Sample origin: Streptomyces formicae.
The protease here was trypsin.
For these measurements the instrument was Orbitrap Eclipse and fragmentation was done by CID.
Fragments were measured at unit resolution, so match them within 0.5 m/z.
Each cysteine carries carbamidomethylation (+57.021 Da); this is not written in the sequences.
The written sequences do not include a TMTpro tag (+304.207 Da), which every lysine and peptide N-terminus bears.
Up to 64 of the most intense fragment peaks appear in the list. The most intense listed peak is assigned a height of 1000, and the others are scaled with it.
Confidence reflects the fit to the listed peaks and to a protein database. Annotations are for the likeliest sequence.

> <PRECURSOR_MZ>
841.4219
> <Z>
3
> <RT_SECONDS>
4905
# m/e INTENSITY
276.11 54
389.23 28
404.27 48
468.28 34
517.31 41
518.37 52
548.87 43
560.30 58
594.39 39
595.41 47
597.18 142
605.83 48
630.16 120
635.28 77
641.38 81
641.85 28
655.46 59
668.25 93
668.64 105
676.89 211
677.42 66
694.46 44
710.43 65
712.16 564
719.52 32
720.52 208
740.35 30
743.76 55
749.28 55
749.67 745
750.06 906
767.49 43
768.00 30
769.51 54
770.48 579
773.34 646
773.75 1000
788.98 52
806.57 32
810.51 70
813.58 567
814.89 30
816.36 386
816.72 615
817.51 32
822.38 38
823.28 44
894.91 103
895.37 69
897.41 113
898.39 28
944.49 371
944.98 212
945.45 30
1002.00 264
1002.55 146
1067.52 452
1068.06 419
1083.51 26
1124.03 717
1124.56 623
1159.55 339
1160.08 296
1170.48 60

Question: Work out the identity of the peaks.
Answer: y_3 (276.11) | y_4 (389.23) | b_8++ (548.87) | b_9++ (605.83) | y_6 (635.28) | b_10++ (641.38) | b_11-H2O++ or b_11-NH3++ (668.25) | b_11++ (676.89) | b_12++ (720.52) | b_14++ (813.58) | b_15++ (894.91) | y_8 (897.41) | y_8 M+1 (898.39) | b_16++ (944.49) | b_17++ (1002.00) | b_18++ (1067.52) | y_10 (1083.51) | b_19++ (1124.03) | b_20++ (1159.55) | y_11 (1170.48)

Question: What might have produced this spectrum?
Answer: NLTVGHGLNAASGEYVDMIAEG
Chance of being right: 0.99